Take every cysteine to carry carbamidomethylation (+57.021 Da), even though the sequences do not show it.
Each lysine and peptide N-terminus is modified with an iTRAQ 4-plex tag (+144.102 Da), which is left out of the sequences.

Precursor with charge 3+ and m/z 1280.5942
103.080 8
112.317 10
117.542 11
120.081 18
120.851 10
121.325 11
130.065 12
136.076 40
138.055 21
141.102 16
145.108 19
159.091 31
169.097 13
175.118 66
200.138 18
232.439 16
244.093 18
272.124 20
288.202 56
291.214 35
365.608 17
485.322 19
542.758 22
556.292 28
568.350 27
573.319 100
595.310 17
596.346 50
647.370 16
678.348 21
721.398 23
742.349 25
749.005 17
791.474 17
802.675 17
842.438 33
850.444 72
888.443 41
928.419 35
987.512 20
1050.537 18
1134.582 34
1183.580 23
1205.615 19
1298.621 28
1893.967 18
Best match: HAQGGM[+15.9949]WYGVDINNENIADNFQAFVWEPAMVR [fairly confident, 90%]
Chemical formula: C169[13C]3H247N46[15N]O50S2 | Monoisotopic mass: 3838.7742 Da | Error: -3.5 ppm | Bond coverage: 9 of 31 | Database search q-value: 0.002 | Protein's organism: Mus musculus | Order not shown by the fragments: H1-G5, Y8-Q22, W26-E27, P28-V31
Marked peaks:
| m/z | ion |
|---|---|
| 175.118 | y(1) |
| 573.319 | y(5) |
| 888.443 | y(7) |
| 987.512 | y(8) |
| 1134.582 | y(9) |
| 1205.615 | y(10) |
| 595.310 | b(5) |
| 742.349 | b(6) |
| 928.419 | b(7) |
| 556.292 | y(5)-NH3 |
| 678.348 | b(6)-CH4SO |
| 1183.580 | b(10)-CH4SO |
| 141.102 | internal PA-CO |
| 169.097 | internal PA |
| 244.093 | internal NE |
| 272.124 | internal GVD |
| 120.081 | F immonium |
| 136.076 | Y immonium |
| 159.091 | W immonium |

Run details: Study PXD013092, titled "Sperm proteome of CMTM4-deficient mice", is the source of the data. The sample material stems from Mus musculus. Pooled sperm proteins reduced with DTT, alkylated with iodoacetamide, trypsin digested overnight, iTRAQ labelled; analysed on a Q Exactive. Conditions of this sample: material: sperm; itraq mix: Cmtm4 knockout and wild type. Enzyme used for proteolysis: trypsin. Acquisition instrument: Q Exactive.